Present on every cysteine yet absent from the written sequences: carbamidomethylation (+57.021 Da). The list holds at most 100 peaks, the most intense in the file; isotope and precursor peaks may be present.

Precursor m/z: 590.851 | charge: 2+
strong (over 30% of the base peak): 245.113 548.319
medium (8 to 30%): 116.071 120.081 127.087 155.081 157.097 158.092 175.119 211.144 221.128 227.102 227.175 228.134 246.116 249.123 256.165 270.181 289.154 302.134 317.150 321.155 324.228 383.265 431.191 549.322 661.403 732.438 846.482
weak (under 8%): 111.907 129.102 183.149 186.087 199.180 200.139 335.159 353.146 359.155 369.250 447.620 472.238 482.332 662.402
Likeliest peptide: VGVLLLNLGGPE
Assignment confidence: 0.99
Modified residues: none; Formula: C54H93N13O16; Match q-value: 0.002; Protein: Ferrochelatase (hemH, Q31S00); Organism: Synechococcus elongatus; Order not fixed by the main ion series: V1-G2, L6-N7, P11-E12
Peak annotations:
129.102 a2
157.097 b2
227.102 y2-H2O
228.134 int. LGG
245.113 y2
246.116 y2 iso1
256.165 b3
270.181 int. GVL
302.134 y3
359.155 y4
369.250 b4
383.265 int. GVLL
472.238 y5
482.332 b5

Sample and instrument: Species: Synechococcus elongatus PCC 7942 = FACHB-805. The study examines how thylakoid membranes and photosynthetic complexes are formed in the cyanobacterium Synechococcus elongatus PCC 7942. Thylakoid biogenesis was modulated by light: cultures were grown 14 days under growth light or high light, then the high-light culture was moved to low light for 5 days. Thylakoid membrane proteomes were compared across these stages by label-free quantification. Sample conditions: strain: PCC 7942; material: isolated thylakoid membranes; genotype: wild type; medium: BG11; treatment: growth light (40 µmol photons m-2 s-1); time: 14 days. Enzyme used for proteolysis: trypsin. Note that the instrument was Q Exactive.